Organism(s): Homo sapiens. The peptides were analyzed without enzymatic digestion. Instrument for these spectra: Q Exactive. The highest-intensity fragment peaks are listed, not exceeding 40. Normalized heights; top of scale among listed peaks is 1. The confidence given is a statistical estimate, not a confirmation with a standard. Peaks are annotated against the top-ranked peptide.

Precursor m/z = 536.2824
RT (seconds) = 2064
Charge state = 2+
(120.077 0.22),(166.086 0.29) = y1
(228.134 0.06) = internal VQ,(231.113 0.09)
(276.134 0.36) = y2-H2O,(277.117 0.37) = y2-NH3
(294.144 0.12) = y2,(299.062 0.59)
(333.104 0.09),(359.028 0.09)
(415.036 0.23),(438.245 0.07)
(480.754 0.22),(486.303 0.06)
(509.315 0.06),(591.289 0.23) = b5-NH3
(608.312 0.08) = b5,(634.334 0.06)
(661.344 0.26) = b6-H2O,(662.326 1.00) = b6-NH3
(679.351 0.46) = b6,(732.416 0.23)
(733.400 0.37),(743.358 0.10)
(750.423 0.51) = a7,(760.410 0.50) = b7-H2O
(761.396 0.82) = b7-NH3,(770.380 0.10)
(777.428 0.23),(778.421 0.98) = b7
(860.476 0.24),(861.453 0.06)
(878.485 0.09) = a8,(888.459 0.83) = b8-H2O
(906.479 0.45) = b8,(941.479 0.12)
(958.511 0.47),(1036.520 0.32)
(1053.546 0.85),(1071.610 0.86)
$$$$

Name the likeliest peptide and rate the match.
- QPRPEAVQF	0.99

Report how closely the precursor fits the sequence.
The calculated m/z equals 536.2827; accordingly, the error equals -0.6 ppm.

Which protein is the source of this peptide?
Cartilage-associated protein (CRTAP, O75718), residues 353 to 361.